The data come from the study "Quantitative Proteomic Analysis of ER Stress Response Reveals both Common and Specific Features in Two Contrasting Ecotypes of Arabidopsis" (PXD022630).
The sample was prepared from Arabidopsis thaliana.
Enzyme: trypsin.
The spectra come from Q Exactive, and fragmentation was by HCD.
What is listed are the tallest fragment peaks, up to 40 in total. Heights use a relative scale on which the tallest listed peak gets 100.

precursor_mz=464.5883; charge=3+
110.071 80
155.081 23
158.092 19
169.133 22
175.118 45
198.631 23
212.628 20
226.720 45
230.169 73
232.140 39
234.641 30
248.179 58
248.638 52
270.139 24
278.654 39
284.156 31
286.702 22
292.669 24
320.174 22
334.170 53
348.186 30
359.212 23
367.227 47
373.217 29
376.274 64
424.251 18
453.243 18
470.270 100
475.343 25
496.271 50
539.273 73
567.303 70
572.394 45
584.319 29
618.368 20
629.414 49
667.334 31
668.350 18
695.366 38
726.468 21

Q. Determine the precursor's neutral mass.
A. 1390.743 Da [(m/z − 1.00728) × 3].

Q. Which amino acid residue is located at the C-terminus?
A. That is arginine (R).

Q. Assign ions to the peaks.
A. 175.12 = y1, 373.22 = y3, 470.27 = y4, 584.32 = y5, 367.23 = b1, 496.27 = b2, 248.64 = b2++, 567.30 = b3, 284.16 = b3++, 695.37 = b4, 348.19 = b4++, 158.09 = y1-NH3, 453.24 = y4-NH3, 110.07 = imm H, 230.17 = whole tag

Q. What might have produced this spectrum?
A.
* (tmt)-HEAQLNPPTR	0.99

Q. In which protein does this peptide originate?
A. Uncharacterized protein (AN1_LOCUS24596, A0A5S9YAR6), residues 149 to 158; the same sequence is also encoded elsewhere (other genes: 3).

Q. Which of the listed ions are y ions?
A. y1, y3, y4 and y5.

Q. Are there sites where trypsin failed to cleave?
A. None were missed.